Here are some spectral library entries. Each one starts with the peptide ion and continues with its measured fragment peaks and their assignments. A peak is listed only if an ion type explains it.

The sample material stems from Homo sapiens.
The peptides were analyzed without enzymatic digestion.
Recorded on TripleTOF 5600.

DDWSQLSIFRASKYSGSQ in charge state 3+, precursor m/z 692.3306
(147.079,14.8) = y1
(159.094,100.0) = imm. W
(203.070,14.2) = a2
(216.097,27.5) = y2-18
(231.060,12.1) = b2
(234.110,18.8) = y2
(329.180,6.3) = SQL internal
(378.160,9.6) = y4
(417.136,7.8) = b3
(504.170,11.1) = b4
(541.223,8.0) = y5
(622.319,6.4) = y11^2
(669.323,7.1) = y6
(786.405,16.2) = y14^2
(827.376,9.6) = y8
(922.965,11.9) = y16^2
(1130.563,14.8) = y10
(1243.649,9.3) = y11
(1330.686,9.3) = y12
(1443.743,60.1) = y13
(1554.765,8.1) = y14-17
(1571.827,33.1) = y14
(1640.808,11.5) = y15-18
(1658.863,56.3) = y15
(1826.913,7.5) = y16-18
(1827.867,10.5) = y16-17
(1844.947,10.5) = y16
Confidence: 99%

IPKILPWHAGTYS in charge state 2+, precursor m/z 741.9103
(136.076,40.7) = imm. Y
(211.143,47.4) = b2
(339.238,43.8) = b3
(424.331,24.2) = a4
(452.328,50.0) = b4
(565.406,51.5) = b5
(635.278,55.6) = y6
(685.360,57.9) = y12^2
(918.414,76.6) = y8
(1031.491,29.6) = y9
(1144.588,25.6) = y10
(1272.676,26.0) = y11
(1482.801,100.0) = precursor
Confidence: 99%

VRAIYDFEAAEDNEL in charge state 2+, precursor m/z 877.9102
(633.315,28.7) = b11^2
(718.384,100.0) = b6
(865.445,46.7) = b7
(966.501,32.0) = a8
(994.497,84.4) = b8
(1065.545,33.9) = b9
(1136.580,32.7) = b10
(1265.619,29.2) = b11
(1380.636,41.8) = b12
Confidence: 99%